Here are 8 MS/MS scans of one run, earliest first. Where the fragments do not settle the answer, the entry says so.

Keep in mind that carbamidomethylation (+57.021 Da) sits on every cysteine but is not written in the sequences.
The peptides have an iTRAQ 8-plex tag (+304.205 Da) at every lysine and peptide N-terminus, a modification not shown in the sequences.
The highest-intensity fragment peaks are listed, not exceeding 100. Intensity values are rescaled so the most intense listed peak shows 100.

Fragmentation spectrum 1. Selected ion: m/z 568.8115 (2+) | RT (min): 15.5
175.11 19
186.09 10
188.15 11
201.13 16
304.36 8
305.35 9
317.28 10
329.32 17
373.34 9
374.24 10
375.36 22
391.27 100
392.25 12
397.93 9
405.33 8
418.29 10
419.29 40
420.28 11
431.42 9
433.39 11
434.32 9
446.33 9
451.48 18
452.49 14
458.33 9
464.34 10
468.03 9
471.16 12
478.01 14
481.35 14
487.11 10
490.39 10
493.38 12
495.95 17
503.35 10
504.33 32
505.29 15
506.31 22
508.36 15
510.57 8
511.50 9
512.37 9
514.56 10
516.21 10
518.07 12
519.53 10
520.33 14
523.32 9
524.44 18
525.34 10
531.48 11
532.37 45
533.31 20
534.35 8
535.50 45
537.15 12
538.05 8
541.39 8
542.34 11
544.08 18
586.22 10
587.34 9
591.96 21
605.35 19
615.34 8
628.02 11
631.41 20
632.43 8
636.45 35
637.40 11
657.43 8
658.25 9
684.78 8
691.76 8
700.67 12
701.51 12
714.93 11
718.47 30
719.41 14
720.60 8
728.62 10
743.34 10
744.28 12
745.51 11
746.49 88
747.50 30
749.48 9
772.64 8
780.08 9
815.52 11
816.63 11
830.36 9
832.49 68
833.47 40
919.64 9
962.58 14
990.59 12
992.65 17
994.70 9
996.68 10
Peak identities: 175.11 (y_1) | 304.36 (y_2) | 506.31 (y_4) | 605.35 (y_5) | 718.47 (y_6) | 419.29 (b_1) | 532.37 (b_2) | 631.41 (b_3) | 746.49 (b_4) | 962.58 (b_6) | 374.24 (y_3-NH3) | 815.52 (b_5-H2O) | 504.33 (a_2) | 391.27 (y_3 or a_1) | 420.28 (b_1 isotope) | 533.31 (b_2 isotope) | 632.43 (b_3 isotope) | 719.41 (y_6 isotope) | 747.50 (b_4 isotope)
Best hit: NLVDSER 90%

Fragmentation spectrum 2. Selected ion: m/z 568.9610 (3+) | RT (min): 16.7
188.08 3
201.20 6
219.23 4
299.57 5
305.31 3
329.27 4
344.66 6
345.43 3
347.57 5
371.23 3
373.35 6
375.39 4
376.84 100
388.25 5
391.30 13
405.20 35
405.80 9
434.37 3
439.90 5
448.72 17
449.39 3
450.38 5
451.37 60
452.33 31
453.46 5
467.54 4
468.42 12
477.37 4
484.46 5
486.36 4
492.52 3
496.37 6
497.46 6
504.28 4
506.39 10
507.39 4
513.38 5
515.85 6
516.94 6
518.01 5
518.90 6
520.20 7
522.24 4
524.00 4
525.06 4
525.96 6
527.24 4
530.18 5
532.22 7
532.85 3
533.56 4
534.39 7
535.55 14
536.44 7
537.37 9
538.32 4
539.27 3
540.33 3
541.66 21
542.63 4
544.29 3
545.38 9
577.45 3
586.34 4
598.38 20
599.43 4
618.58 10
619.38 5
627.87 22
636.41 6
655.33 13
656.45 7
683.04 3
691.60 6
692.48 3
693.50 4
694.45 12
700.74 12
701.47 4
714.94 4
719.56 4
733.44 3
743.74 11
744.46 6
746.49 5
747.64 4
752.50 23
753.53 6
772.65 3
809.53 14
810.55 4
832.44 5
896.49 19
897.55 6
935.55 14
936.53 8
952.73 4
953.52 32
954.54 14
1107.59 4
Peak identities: 451.37 (y_1) | 598.38 (y_2) | 655.33 (y_3) | 752.50 (y_4) | 376.84 (y_4++) | 405.20 (y_5++) | 506.39 (y_7++) | 694.45 (b_3) | 953.52 (b_6) | 1107.59 (b_8) | 434.37 (y_1-NH3) | 935.55 (b_6-H2O) | 468.42 (b_6-H2O++) | 545.38 (b_8-H2O++) | 537.37 (a_2) | 448.72 (y_6++ or b_5++) | 809.53 (y_5 or b_4) | 896.49 (b_5 or y_6) | 599.43 (y_2 isotope) | 656.45 (y_3 isotope) | 753.53 (y_4 isotope) | 936.53 (b_6-H2O isotope) | 954.54 (b_6 isotope)
Best hit: M(+15.99)IEDSGPGM(+15.99)K 99%

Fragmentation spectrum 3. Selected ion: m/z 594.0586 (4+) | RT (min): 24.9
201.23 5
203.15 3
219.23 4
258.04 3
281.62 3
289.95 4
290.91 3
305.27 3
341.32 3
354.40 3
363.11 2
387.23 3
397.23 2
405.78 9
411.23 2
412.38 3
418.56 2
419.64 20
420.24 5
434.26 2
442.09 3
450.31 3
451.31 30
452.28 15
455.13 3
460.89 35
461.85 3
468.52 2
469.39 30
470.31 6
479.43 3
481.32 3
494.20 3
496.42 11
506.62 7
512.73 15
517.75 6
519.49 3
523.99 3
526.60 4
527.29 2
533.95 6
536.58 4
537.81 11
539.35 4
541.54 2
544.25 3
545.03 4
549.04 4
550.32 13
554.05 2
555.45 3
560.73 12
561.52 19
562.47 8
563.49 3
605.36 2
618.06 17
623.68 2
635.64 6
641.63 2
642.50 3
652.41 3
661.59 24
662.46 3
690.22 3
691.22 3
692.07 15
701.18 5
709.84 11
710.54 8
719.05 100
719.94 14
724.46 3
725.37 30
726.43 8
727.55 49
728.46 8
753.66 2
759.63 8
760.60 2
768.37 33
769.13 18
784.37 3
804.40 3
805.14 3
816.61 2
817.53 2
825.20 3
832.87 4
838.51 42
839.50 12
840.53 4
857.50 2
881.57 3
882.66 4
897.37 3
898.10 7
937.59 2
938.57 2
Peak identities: 451.31 (y_1) | 460.89 (y_6++) | 496.42 (y_7++) | 618.06 (y_9++) | 661.59 (y_10++) | 719.05 (y_11++) | 768.37 (y_12++) | 512.73 (y_12+++) | 550.32 (y_13+++) | 539.35 (b_2) | 725.37 (b_4) | 838.51 (b_5) | 937.59 (b_6) | 469.39 (b_6++) | 692.07 (b_10++) | 727.55 (b_11++) | 759.63 (y_12-H2O++) | 561.52 (b_8-H2O++) | 726.43 (b_4 isotope) | 839.50 (b_5 isotope)
Best hit: M(+15.99)SGEIVDSSRAPGGEEK 99%

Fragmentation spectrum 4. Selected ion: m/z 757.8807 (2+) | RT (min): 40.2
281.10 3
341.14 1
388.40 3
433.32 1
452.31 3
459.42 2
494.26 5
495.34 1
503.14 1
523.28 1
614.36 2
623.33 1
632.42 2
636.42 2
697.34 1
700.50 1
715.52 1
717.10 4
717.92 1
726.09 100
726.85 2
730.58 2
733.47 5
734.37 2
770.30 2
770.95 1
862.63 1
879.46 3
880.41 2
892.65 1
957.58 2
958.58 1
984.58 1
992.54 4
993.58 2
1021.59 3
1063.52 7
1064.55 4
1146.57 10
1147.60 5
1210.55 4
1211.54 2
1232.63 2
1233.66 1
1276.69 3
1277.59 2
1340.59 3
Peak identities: 494.26 (y_4) | 879.46 (y_7) | 992.54 (y_8) | 1063.52 (y_9) | 452.31 (b_1) | 636.42 (b_3) | 1021.59 (b_6) | 1340.59 (b_9) | 733.47 (y_6-H2O) | 880.41 (y_7 isotope) | 1064.55 (y_9 isotope)
Best hit: M(+15.99)ALQQEGFDR 99%

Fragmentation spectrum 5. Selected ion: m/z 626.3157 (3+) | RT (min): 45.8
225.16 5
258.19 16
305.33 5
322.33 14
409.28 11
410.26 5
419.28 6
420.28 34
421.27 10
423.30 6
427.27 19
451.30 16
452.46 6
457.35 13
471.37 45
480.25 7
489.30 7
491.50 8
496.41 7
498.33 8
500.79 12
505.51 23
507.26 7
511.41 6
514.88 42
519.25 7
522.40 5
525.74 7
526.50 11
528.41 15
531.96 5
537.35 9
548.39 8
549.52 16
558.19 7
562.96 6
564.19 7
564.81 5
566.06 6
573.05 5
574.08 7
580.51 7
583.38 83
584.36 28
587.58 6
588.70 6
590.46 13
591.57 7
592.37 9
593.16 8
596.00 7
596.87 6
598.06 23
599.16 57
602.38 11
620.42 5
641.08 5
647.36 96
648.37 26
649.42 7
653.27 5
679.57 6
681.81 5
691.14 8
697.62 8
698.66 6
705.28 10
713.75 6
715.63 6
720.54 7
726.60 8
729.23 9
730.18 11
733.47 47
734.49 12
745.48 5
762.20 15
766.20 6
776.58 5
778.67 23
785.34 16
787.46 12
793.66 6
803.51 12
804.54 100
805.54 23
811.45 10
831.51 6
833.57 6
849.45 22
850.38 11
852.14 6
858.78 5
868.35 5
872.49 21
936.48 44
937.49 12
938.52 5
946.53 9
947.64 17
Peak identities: 322.33 (y_2) | 451.30 (y_3) | 647.36 (y_5) | 849.45 (y_7) | 936.48 (y_8) | 537.35 (y_9++) | 420.28 (b_1) | 507.26 (b_2) | 733.47 (b_4) | 804.54 (b_5) | 471.37 (b_6++) | 514.88 (b_7++) | 778.67 (b_12++) | 489.30 (b_2-H2O) | 602.38 (b_3-H2O) | 549.52 (b_8-H2O++) | 592.37 (a_3) | 421.27 (b_1 isotope) | 452.46 (y_3 isotope) | 648.37 (y_5 isotope) | 734.49 (b_4 isotope) | 805.54 (b_5 isotope) | 850.38 (y_7 isotope) | 937.49 (y_8 isotope)
Best hit: DSLLAHSSDPVEM(+15.99)R 99%

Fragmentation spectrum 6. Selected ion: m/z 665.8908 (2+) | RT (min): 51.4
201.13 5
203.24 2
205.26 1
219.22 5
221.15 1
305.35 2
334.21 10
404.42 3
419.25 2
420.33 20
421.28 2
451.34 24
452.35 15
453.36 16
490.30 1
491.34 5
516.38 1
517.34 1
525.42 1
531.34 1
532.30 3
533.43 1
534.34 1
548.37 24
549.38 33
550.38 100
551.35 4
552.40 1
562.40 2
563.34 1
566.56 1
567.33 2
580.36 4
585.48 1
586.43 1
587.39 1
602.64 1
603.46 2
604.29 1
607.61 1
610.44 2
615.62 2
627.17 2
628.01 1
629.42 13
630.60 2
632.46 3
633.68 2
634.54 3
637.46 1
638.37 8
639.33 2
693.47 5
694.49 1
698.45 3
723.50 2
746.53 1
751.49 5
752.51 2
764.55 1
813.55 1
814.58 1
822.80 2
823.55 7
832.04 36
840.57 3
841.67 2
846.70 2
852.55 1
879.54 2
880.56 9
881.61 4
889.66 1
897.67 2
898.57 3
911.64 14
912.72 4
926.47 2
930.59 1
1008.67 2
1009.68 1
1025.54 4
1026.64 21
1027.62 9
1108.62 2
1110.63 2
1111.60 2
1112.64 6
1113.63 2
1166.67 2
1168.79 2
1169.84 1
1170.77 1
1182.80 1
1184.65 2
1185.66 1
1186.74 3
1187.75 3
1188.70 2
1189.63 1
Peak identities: none
Best hit: not identified

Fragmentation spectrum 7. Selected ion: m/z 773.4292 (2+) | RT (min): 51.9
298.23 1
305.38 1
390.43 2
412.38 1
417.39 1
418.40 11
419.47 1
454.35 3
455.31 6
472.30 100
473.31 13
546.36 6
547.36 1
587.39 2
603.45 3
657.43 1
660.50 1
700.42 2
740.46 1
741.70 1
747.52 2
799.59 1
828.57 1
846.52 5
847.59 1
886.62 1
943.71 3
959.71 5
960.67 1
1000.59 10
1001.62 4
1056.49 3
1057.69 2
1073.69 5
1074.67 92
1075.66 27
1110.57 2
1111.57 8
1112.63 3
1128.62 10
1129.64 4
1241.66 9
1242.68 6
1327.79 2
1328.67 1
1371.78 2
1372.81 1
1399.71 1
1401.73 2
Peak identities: 472.30 (y_4) | 587.39 (y_5) | 700.42 (y_6) | 943.71 (y_9) | 1000.59 (y_10) | 1128.62 (y_11) | 418.40 (b_1) | 546.36 (b_2) | 603.45 (b_3) | 660.50 (b_4) | 747.52 (b_5) | 846.52 (b_6) | 959.71 (b_7) | 1074.67 (b_8) | 1371.78 (b_11) | 454.35 (y_4-H2O) | 455.31 (y_4-NH3) | 1111.57 (y_11-NH3) | 828.57 (b_6-H2O) | 390.43 (a_1) | 419.47 (b_1 isotope) | 473.31 (y_4 isotope) | 547.36 (b_2 isotope) | 847.59 (b_6 isotope) | 960.67 (b_7 isotope) | 1001.62 (y_10 isotope) | 1075.66 (b_8 isotope) | 1112.63 (y_11-NH3 isotope) | 1129.64 (y_11 isotope) | 1372.81 (b_11 isotope)
Best hit: IQGGSVLDPAER 99%

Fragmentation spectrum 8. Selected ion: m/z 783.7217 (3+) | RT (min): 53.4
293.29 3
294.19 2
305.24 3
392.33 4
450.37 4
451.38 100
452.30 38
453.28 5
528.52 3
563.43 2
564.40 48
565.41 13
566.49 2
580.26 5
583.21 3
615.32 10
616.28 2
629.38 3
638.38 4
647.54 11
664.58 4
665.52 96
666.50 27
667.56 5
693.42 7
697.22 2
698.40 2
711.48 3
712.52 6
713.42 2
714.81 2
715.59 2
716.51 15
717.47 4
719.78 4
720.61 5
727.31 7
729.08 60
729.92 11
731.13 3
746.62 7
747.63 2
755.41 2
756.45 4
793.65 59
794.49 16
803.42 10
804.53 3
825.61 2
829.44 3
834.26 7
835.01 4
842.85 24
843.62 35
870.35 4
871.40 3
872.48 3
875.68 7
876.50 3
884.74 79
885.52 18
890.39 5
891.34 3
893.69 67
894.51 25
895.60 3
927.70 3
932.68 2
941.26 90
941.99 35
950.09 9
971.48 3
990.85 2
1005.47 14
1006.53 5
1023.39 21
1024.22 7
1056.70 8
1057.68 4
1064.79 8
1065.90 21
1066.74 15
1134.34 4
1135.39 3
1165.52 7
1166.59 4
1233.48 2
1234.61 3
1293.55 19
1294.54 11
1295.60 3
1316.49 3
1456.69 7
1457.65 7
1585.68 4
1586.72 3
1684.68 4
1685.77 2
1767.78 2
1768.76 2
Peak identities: 451.38 (y_1) | 564.40 (y_2) | 665.52 (y_3) | 1056.70 (y_6) | 615.32 (b_2) | 716.51 (b_3) | 803.42 (b_4) | 890.39 (b_5) | 1005.47 (b_6) | 1165.52 (b_7) | 1293.55 (b_8) | 1456.69 (b_9) | 729.08 (b_9++) | 1585.68 (b_10) | 793.65 (b_10++) | 1684.68 (b_11) | 842.85 (b_11++) | 746.62 (y_4-H2O) | 875.68 (y_5-H2O) | 698.40 (b_3-H2O) | 1767.78 (b_12-H2O) | 884.74 (b_12-H2O++) | 941.26 (b_13-H2O++) | 647.54 (b_8++ or y_3-H2O) | 893.69 (y_5 or b_12++) | 565.41 (y_2 isotope) | 616.28 (b_2 isotope) | 666.50 (y_3 isotope) | 717.47 (b_3 isotope) | 804.53 (b_4 isotope) | 876.50 (y_5-H2O isotope) | 891.34 (b_5 isotope) | 1006.53 (b_6 isotope) | 1057.68 (y_6 isotope) | 1166.59 (b_7 isotope) | 1294.54 (b_8 isotope) | 1457.65 (b_9 isotope) | 1586.72 (b_10 isotope) | 1685.77 (b_11 isotope)
Best hit: M(+15.99)YTSSDCQYEVTIK 99%

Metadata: Organism: Rattus rattus. Sample details: material: INS-1E insulinoma cells; strain: INS-1E. Proteolysis was carried out with trypsin. The spectra come from LTQ Orbitrap Velos, and fragmentation was by CID. MS2 resolution: low (0.5 m/z tolerance).